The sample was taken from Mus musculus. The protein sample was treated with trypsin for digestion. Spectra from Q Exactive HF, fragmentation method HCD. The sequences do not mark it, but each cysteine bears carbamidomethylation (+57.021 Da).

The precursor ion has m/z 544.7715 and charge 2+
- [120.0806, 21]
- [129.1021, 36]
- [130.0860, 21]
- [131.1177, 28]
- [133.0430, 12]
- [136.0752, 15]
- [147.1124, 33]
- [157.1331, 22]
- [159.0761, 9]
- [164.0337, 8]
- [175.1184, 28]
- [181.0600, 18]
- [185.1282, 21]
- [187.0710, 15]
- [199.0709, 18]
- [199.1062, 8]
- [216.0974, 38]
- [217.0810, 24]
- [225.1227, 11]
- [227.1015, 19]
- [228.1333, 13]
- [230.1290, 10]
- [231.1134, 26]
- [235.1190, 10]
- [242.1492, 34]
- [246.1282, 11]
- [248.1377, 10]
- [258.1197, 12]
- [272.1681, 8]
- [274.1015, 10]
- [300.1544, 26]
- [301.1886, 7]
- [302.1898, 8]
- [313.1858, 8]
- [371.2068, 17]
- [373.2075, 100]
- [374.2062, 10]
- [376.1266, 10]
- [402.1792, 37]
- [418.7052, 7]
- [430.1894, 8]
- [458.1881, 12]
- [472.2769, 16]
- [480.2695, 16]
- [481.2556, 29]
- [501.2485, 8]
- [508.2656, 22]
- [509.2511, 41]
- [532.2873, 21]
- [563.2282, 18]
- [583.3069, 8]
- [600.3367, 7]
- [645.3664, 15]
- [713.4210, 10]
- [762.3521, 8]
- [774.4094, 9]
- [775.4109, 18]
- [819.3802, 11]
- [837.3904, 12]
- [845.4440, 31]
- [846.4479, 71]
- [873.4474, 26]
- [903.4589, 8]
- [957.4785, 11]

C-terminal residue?
Lysine, written K.

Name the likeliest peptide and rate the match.
SQCLQVPEK (0.99)

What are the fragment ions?
147.1124 [y_1] | 373.2075 [y_3] | 472.2769 [y_4] | 600.3367 [y_5] | 713.4210 [y_6] | 873.4474 [y_7] | 501.2485 [y_8++] | 216.0974 [b_2] | 376.1266 [b_3] | 129.1021 [y_1-H2O] | 130.0860 [y_1-NH3] | 583.3069 [y_5-NH3] | 199.0709 [b_2-NH3] | 402.1792 [QCL internal] | 133.0430 [imm C(cam)]

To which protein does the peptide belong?
Programmed cell death protein 2-like (Pdcd2l, Q8C5N5), residues 98 to 106.

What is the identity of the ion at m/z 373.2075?
It is y_3 at m/z 373.2075: the last 3 residues (PEK), charge 1+.

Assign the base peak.
At m/z 373.2075 the ion is y_3, which denotes the last 3 residues (PEK), charge 1+.